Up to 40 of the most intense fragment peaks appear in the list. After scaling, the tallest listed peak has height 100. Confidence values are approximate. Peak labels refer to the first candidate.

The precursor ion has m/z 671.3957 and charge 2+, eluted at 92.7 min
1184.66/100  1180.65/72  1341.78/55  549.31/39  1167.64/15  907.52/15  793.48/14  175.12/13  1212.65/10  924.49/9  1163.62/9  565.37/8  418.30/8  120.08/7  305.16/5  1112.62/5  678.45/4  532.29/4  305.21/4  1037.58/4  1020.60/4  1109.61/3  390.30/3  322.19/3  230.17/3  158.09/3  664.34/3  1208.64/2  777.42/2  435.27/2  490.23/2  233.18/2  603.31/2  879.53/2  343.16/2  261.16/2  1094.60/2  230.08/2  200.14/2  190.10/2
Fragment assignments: 120.08 = Imm-F, 158.09 = y1-17, 175.12 = y1, 305.16 = y2-17, 305.21 = tag ion, 322.19 = y2, 343.16 = int IDN, 390.30 = a1, 418.30 = b1, 435.27 = y3, 490.23 = int FIDN, 532.29 = y4-17, 549.31 = y4, 565.37 = b2, 664.34 = y5, 678.45 = b3, 777.42 = y6, 793.48 = b4, 879.53 = a5, 907.52 = b5, 924.49 = y7, 1020.60 = b6, 1341.78 = parent
Suggested sequence: [+304.2071]-LFIDNIFR (prob. 99%)
PTMs: a TMTpro tag on the N-terminus
Elemental formula: C58[13C]7H101N13[15N]2O15
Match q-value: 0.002
Precursor neutral mass: 1340.777 Da
Peptide ends: one end was not made by the enzyme
Residues the ladder does not order: none

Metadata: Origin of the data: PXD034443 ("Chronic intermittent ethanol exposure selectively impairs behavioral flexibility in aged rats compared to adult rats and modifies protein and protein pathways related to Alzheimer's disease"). Derived from Rattus norvegicus. The sample: material: hippocampus; time: aged (70 weeks old at start); tmt mix: ethanol gavage and water gavage rats; fraction: 21. The peptides result from digestion with trypsin. For these measurements the instrument was Q Exactive HF.